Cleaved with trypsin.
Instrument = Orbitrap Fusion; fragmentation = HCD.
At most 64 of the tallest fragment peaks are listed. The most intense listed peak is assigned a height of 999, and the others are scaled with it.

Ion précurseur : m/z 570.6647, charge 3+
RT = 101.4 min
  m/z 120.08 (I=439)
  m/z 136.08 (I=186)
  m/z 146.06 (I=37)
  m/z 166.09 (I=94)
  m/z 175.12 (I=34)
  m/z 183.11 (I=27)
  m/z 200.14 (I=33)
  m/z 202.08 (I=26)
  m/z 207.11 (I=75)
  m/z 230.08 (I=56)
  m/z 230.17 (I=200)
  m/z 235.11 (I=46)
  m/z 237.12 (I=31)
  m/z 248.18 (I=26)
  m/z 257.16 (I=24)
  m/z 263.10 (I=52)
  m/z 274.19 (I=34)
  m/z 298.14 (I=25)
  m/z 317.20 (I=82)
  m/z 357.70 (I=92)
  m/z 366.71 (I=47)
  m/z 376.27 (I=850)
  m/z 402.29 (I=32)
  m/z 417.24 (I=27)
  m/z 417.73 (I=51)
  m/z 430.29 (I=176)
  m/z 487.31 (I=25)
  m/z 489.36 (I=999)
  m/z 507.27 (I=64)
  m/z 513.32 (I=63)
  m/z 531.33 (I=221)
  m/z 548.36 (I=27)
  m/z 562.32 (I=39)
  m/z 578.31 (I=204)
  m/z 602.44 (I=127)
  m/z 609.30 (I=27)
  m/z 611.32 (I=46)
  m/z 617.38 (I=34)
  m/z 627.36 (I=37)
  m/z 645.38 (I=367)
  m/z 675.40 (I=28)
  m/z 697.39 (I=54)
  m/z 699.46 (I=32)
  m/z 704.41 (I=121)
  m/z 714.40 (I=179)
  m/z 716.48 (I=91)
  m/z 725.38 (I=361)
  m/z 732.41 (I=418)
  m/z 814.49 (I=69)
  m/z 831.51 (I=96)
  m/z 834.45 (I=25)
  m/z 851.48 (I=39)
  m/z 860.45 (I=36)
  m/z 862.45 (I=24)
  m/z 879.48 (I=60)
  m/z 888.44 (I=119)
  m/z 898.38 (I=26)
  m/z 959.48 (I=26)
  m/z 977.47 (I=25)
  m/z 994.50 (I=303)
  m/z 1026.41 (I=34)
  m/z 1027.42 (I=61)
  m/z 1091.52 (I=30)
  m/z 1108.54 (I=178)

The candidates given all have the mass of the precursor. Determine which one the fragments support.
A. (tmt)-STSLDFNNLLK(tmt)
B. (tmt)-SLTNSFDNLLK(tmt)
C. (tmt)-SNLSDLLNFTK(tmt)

Choose B, (tmt)-SLTNSFDNLLK(tmt).

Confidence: 0.99
Assignments: y2 = 489.36; y1 = 376.27; imm F = 120.08; b5 = 732.41; b4 = 645.38; b7 = 994.50; b3 = 531.33; intact tag = 230.17; b5-H2O = 714.40; b8 = 1108.54; b2 = 430.29; y3 = 602.44; a5 = 704.41; y5 = 831.51; y4 = 716.48; b1 = 317.20; internal SF-CO = 207.11; y5-NH3 = 814.49; b3-H2O = 513.32; b6 = 879.48; internal DN = 230.08; internal FD = 263.10; internal SF = 235.11; a6 = 851.48; b4-H2O = 627.36; a4 = 617.38; y4-NH3 = 699.46; a2 = 402.29; b8-NH3 = 1091.52; internal NS = 202.08; b7-NH3 = 977.47; b6-NH3 = 862.45